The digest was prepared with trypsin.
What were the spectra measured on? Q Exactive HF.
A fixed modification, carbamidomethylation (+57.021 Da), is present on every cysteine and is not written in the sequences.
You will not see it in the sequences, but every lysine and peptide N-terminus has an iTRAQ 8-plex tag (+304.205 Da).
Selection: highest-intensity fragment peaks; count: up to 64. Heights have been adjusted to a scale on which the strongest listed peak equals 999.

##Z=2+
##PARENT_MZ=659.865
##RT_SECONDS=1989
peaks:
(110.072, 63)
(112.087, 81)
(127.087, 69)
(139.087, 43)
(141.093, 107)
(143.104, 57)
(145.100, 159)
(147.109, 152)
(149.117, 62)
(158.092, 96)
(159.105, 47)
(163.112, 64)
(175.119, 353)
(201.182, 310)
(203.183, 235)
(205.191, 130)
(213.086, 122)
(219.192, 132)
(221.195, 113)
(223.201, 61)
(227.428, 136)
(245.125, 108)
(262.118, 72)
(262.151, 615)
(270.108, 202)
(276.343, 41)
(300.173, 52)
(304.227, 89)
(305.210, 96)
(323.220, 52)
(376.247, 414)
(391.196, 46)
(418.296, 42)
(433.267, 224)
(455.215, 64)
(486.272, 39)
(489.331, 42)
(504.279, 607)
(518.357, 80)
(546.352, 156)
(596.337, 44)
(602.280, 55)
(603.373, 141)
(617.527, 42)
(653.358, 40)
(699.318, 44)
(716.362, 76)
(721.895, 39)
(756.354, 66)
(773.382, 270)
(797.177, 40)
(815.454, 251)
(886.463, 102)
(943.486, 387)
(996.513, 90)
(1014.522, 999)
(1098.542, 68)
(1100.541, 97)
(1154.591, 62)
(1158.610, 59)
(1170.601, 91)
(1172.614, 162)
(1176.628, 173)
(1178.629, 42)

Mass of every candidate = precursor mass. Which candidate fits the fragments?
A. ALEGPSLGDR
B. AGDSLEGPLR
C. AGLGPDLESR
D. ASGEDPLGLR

C

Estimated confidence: firm
Explained peaks:
imm R-17: 112.087
y1-17: 158.092
y1: 175.119
int(PD): 213.086
y2-17: 245.125
y2: 262.151
int(GPD): 270.108
b1: 376.247
y3: 391.196
b2: 433.267
int(PDLE): 455.215
y4-18: 486.272
y4: 504.279
a3: 518.357
b3: 546.352
y5-17: 602.280
b4: 603.373
y6-17: 699.318
y6: 716.362
y7-17: 756.354
y7: 773.382
b6: 815.454
y8: 886.463
y9: 943.486